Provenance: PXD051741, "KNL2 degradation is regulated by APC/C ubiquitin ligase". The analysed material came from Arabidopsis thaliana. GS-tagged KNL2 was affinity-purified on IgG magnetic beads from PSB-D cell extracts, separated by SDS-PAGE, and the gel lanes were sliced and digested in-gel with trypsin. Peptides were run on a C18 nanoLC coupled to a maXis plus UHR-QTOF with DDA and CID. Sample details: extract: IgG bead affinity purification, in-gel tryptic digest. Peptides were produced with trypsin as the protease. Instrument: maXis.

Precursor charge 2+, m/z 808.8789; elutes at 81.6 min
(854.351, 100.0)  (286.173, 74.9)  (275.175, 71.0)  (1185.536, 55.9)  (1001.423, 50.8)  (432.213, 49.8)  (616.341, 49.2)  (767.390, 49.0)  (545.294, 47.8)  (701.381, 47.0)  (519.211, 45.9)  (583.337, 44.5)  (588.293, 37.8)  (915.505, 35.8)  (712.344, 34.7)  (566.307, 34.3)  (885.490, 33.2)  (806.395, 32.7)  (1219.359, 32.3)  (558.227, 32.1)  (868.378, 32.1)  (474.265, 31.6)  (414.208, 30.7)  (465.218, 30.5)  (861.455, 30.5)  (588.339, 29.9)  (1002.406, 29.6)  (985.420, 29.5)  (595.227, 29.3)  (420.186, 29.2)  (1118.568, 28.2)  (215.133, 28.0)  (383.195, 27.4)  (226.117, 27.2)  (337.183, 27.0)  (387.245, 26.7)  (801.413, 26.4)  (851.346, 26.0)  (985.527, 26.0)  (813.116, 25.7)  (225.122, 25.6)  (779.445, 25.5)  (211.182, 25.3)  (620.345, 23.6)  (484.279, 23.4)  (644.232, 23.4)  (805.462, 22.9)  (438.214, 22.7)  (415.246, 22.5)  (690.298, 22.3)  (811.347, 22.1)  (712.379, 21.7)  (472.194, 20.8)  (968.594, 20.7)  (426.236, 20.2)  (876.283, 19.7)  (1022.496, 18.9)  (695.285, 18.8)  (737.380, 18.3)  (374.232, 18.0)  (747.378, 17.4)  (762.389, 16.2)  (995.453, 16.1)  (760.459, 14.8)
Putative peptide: (ac)-IFELAFGYDKQED
Estimated confidence: tentative
Other possibilities: nothing close
Annotation: 275.175 [a2+], 414.208 [b3-H2O+], 432.213 [b3+], 545.294 [b4+], 588.339 [a5+], 616.341 [b5+], 854.351 [y7+], 1001.423 [y8+], 1185.536 [y10+]